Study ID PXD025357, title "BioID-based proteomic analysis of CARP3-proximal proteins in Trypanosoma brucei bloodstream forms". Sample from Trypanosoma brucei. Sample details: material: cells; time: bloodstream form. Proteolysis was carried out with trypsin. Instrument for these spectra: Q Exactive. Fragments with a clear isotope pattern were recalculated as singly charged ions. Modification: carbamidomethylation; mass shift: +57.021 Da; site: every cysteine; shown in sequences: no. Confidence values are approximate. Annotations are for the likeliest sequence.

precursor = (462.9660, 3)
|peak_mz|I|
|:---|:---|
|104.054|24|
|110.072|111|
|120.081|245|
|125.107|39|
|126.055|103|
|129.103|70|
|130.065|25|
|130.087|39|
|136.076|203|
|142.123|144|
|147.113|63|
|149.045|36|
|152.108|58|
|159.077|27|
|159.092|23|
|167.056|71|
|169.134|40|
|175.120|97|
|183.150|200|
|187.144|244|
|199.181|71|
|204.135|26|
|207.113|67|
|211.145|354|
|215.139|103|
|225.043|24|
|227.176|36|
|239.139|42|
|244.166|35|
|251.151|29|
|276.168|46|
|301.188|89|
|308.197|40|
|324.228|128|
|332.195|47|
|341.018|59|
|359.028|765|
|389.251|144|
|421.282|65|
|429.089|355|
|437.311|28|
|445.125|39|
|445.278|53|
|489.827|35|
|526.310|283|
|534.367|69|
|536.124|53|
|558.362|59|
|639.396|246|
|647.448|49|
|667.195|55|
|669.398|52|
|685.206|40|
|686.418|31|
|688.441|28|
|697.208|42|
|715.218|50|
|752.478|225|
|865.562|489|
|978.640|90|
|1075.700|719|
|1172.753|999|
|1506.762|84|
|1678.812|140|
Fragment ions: {"y1": 175.120, "y2": 276.168, "y3": 389.251, "y4": 526.310, "y5": 639.396, "y6": 752.478, "y7": 865.562, "y8": 978.640, "y8^2+": 489.827, "y9": 1075.700, "y10": 1172.753, "b2": 215.139, "a2": 187.144, "internal-PI-CO": 183.150, "internal-IL-CO": 199.181, "internal-PI": 211.145, "internal-IL": 227.176, "internal-LH": 251.151, "internal-PPI": 308.197, "internal-PIL": 324.228, "internal-PPIL": 421.282, "internal-PILI": 437.311, "internal-PPILI": 534.367, "internal-PPILIL": 647.448, "immonium H": 110.072}
Match: LTPPILILHLTR
Confidence in the match: 0.99
Chemical formula: C66H115N17O15
Precursor mass error: +0.2 ppm
Explained intensity: 59%
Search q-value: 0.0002
Species: Trypanosoma brucei
Observed mass: 1385.876 Da
Order not fixed by the main ion series: L1-T2